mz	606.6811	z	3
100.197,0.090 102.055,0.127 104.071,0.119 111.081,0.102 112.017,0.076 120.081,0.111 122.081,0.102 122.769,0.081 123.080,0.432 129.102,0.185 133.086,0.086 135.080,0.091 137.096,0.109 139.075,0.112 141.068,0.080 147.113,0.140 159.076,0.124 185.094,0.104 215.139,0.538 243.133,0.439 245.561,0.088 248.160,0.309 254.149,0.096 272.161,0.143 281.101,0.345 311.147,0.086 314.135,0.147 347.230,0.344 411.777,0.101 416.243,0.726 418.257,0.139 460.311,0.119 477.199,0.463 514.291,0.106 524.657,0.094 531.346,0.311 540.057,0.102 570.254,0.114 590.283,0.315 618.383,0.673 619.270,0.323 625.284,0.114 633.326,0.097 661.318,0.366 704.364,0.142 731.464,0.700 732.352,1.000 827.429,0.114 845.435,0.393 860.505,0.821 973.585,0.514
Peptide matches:
* PSEYIAAILELSALVTK, 0.99
Theoretical neutral mass: 1817.0186 Da; Precursor mass error: +1.6 ppm; Explained intensity: 69%; Protein's organism: Homo sapiens; Neutral mass: 1817.021 Da; Order taken from the database: P1-S2
Annotated peaks:
100.197,0.090 [?] 102.055,0.127 [imm(E)] 104.071,0.119 [?] 111.081,0.102 [?] 112.017,0.076 [?] 120.081,0.111 [?] 122.081,0.102 [?] 122.769,0.081 [?] 123.080,0.432 [?] 129.102,0.185 [y1-18] 133.086,0.086 [?] 135.080,0.091 [?] 137.096,0.109 [?] 139.075,0.112 [?] 141.068,0.080 [?] 147.113,0.140 [y1] 159.076,0.124 [SA internal] 185.094,0.104 [b2] 215.139,0.538 [LE-28 internal] 243.133,0.439 [LE internal] 245.561,0.088 [?] 248.160,0.309 [y2] 254.149,0.096 [LSA-18 internal] 272.161,0.143 [LSA internal] 281.101,0.345 [?] 311.147,0.086 [?] 314.135,0.147 [b3] 347.230,0.344 [y3] 411.777,0.101 [?] 416.243,0.726 [?] 418.257,0.139 [?] 460.311,0.119 [y4] 477.199,0.463 [b4] 514.291,0.106 [?] 524.657,0.094 [?] 531.346,0.311 [y5] 540.057,0.102 [?] 570.254,0.114 [?] 590.283,0.315 [b5] 618.383,0.673 [y6] 619.270,0.323 [?] 625.284,0.114 [?] 633.326,0.097 [a6] 661.318,0.366 [b6] 704.364,0.142 [a7] 731.464,0.700 [y7] 732.352,1.000 [b7] 827.429,0.114 [b8-18] 845.435,0.393 [b8] 860.505,0.821 [y8] 973.585,0.514 [y9]

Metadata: Source species: Homo sapiens. The sample: method: Q Exactive, LC-MS/MS. Proteins were digested with trypsin. MS/MS fragmentation: HCD.